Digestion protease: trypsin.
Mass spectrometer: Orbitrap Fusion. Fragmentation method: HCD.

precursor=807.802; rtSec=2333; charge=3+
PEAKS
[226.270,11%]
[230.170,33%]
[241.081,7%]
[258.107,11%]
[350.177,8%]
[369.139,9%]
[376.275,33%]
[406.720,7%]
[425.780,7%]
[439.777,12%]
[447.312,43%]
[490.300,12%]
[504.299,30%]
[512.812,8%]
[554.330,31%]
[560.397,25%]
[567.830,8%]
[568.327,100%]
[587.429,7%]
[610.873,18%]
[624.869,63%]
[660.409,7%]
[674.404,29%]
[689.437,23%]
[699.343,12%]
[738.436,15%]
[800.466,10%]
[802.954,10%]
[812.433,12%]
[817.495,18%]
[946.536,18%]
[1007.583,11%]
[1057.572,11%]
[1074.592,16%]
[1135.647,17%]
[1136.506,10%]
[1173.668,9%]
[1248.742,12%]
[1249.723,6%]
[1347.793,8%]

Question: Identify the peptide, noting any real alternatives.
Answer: [TMT6plex]-K[TMT6plex]YQEQLVQEQELAK[TMT6plex] (99%)

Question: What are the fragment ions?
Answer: 230.170 (intact tag) | 258.107 (int. QE) | 376.275 (y_1) | 439.777 (b_3 2+) | 447.312 (y_2) | 504.299 (b_4 2+) | 560.397 (y_3) | 568.327 (b_5 2+) | 587.429 (b_1) | 624.869 (b_6 2+) | 674.404 (b_7 2+) | 689.437 (y_4) | 738.436 (b_8 2+) | 800.466 (y_5-NH3) | 802.954 (b_9 2+) | 817.495 (y_5) | 946.536 (y_6) | 1007.583 (b_4) | 1057.572 (y_7-NH3) | 1074.592 (y_7) | 1135.647 (b_5) | 1173.668 (y_8) | 1248.742 (b_6) | 1347.793 (b_7)